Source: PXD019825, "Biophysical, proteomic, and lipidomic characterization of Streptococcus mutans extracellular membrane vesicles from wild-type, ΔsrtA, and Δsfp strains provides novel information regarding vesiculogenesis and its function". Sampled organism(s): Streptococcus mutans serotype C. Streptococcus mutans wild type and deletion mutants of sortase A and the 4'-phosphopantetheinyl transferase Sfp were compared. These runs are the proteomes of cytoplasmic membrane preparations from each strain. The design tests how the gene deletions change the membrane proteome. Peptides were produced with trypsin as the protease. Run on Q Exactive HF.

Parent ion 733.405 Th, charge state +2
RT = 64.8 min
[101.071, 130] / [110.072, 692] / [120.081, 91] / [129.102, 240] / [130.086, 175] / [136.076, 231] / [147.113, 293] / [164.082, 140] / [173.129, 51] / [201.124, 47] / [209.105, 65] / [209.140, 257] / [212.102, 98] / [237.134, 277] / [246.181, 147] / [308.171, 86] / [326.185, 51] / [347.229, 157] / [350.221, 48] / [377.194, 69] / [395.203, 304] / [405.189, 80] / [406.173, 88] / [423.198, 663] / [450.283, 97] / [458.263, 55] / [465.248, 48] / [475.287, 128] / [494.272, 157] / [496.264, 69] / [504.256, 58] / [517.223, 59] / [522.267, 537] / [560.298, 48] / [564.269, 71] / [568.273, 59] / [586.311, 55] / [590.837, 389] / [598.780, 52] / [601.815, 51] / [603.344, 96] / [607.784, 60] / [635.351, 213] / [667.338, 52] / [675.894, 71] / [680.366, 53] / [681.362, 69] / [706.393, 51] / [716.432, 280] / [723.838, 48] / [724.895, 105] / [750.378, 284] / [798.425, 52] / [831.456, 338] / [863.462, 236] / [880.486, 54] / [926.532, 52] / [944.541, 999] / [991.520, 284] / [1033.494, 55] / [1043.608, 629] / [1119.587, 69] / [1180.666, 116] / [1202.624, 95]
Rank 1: N[Deamidated]GIHVIDLQQTVK
How sure: 99%
Chemical formula: C64H108N18O21; Calculated monoisotopic mass: 1464.7936 Da; Matched intensity: 85%; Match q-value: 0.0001; Source protein: Small ribosomal subunit protein uS2 (rpsB, Q8DS11); Protein positions: 36-48; Species: Streptococcus mutans; Measured neutral mass: 1464.795 Da; Residues whose order the peaks leave open: G2-I3
Ions assigned: Imm-Q = 101.071; Imm-H = 110.072; y1-H2O = 129.102; y1-NH3 = 130.086; y1 = 147.113; int. TV-CO = 173.129; int. TV = 201.124; int. HV-CO = 209.140; int. HV = 237.134; y2 = 246.181; int. GIH = 308.171; y3 = 347.229; int. IHV = 350.221; a4 = 395.203; b4-H2O = 405.189; b4-NH3 = 406.173; b4 = 423.198; y4-NH3 = 458.263; int. HVID = 465.248; y4 = 475.287; a5 = 494.272; b9++ = 496.264; b5-H2O = 504.256; b5 = 522.267; b10++ = 560.298; y10++ = 590.837; b11-H2O++ = 601.815; y5 = 603.344; b6 = 635.351; y12++ = 675.894; y6 = 716.432; prec-NH3++ = 724.895; b7 = 750.378; y7 = 831.456; b8 = 863.462; y8-H2O = 926.532; y8 = 944.541; b9 = 991.520; y9 = 1043.608; b10 = 1119.587; y10 = 1180.666; b11-H2O = 1202.624